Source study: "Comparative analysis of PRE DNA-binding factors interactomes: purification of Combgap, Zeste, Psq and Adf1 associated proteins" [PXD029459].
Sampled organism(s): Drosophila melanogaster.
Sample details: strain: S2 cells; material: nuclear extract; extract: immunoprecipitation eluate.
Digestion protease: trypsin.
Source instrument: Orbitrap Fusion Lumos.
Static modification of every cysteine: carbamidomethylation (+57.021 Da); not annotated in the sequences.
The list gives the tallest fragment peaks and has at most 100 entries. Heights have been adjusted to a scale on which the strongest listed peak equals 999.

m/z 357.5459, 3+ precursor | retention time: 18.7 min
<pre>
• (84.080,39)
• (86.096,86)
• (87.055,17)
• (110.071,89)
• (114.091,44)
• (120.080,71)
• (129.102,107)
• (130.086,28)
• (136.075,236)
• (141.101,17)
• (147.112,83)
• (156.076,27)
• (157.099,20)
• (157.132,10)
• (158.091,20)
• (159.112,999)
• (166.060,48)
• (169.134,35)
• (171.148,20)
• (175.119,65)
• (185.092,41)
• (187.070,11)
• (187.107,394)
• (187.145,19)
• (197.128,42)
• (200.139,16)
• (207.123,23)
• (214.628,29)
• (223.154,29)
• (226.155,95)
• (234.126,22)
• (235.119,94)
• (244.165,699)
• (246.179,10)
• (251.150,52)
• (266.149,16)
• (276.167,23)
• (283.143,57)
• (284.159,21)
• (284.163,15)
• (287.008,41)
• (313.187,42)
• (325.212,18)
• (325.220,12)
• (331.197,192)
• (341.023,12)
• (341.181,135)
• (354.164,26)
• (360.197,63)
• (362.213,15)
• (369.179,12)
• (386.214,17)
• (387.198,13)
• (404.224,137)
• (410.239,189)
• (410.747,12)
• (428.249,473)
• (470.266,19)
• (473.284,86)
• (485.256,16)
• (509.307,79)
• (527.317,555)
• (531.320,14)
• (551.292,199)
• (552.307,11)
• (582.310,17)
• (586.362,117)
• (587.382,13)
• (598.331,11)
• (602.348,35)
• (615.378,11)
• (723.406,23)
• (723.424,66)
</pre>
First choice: IHPHLIGQR
Confidence: 90%
PTMs: none; Elemental formula: C48H79N17O11; Calculated mass: 1069.6145 Da; Precursor error: +1.3 ppm; Bonds covered: 6 of 8; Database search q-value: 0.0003; Source protein: Drosophila dodeca-satellite protein 1 (Dp1, Q9U982); Position in protein: 1157-1165; Taxon: Drosophila melanogaster; Neutral mass: 1069.616 Da
Ions assigned: 175.119 -> y1 +R | 360.197 -> y3 +GQ | 473.284 -> y4 +I | 586.362 -> y5 +L | 723.424 -> y6 +H | 362.213 -> y6(2+) | 410.747 -> y7(2+) +P | 251.150 -> b2 +IH | 485.256 -> b4 +PH | 158.091 -> y1-NH3 | 234.126 -> b4-H2O(2+) | 223.154 -> a2 | 86.096 -> Imm-L/I | 110.071 -> Imm-H